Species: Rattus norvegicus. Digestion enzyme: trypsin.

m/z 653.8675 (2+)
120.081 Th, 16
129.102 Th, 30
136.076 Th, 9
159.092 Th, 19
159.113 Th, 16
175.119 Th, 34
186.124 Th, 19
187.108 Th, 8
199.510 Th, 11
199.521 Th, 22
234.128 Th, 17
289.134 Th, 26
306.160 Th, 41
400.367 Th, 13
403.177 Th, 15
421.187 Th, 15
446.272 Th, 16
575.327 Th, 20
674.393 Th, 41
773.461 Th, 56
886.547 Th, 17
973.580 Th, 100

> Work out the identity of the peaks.
120.081: imm(F)
159.092: imm(W)
175.119: y1+
306.160: a2+
403.177: b3-H2O+
421.187: b3+
575.327: y5+
674.393: y6+
773.461: y7+
886.547: y8+
973.580: y9+

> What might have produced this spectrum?
WFSIVVASNKR
Posterior probability: 99%

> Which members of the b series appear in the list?
b3.

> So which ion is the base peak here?
The ion y9+ accounts for m/z 973.580: the last 9 residues (SIVVASNKR), charge 1+.

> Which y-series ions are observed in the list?
y1, y5, y6, y7, y8 and y9.